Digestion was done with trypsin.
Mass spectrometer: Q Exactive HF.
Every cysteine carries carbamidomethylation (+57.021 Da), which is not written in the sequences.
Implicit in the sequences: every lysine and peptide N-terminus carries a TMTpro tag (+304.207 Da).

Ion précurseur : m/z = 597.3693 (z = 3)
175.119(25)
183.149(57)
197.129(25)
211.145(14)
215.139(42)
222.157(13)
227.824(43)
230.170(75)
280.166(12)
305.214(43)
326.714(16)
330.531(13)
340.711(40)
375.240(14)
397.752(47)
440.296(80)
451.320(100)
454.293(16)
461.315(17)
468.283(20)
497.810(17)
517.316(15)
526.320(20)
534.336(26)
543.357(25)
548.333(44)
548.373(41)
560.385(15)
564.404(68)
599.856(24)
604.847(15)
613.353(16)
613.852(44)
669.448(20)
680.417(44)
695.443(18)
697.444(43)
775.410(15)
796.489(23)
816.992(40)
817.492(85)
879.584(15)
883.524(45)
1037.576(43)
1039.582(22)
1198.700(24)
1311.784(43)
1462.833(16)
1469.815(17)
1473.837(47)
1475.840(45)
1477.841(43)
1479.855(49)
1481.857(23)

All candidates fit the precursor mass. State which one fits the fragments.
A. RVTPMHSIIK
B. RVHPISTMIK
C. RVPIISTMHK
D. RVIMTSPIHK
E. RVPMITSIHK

Option B. Matched b and y ion counts: 5 for A, 13 for B, 3 for C, 3 for D and 3 for E.

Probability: 0.99
Assignments:
  451.320 y1
  564.404 y2
  695.443 y3
  796.489 y4
  883.524 y5
  461.315 b1
  560.385 b2
  697.444 b3
  397.752 b4(2+)
  454.293 b5(2+)
  497.810 b6(2+)
  548.333 b7(2+)
  613.852 b8(2+)
  1311.784 y9-H2O
  543.357 b2-NH3
  680.417 b3-NH3
  340.711 b3-NH3(2+)
  604.847 b8-H2O(2+)
  669.448 a3
  305.214 cleaved tag